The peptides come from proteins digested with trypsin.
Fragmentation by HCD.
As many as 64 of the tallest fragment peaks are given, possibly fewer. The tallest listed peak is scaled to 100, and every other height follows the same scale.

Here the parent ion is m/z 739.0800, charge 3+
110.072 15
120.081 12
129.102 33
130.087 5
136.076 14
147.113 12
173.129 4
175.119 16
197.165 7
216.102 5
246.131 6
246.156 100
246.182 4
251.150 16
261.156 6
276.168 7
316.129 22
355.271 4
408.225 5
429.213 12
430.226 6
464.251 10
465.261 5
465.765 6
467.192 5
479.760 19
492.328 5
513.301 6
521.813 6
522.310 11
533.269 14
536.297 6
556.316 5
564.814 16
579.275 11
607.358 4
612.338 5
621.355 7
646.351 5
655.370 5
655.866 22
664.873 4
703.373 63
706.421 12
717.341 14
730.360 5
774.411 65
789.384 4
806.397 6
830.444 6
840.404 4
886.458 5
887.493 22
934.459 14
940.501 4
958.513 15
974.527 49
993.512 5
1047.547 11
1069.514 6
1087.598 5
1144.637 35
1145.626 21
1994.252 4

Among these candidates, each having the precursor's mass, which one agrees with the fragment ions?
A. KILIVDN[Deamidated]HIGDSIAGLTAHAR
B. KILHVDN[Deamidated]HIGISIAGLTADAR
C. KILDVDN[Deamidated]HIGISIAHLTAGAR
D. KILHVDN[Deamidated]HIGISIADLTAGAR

B = KILHVDN[Deamidated]HIGISIAGLTADAR. How many b and y ions does each candidate match? 4 for A, 19 for B, 3 for C and 17 for D.

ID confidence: high
Matched peaks: 175.119 (y1) | 246.156 (y2) | 533.269 (y5) | 646.351 (y6) | 703.373 (y7) | 774.411 (y8) | 887.493 (y9) | 974.527 (y10) | 1087.598 (y11) | 1144.637 (y12) | 355.271 (b3) | 492.328 (b4) | 706.421 (b6) | 958.513 (b8) | 479.760 (b8++) | 536.297 (b9++) | 564.814 (b10++) | 621.355 (b11++) | 664.873 (b12++) | 940.501 (b8-H2O) | 655.866 (b12-H2O++) | 251.150 (int LH) | 467.192 (int HVDN[Deamidated]) | 110.072 (imm H)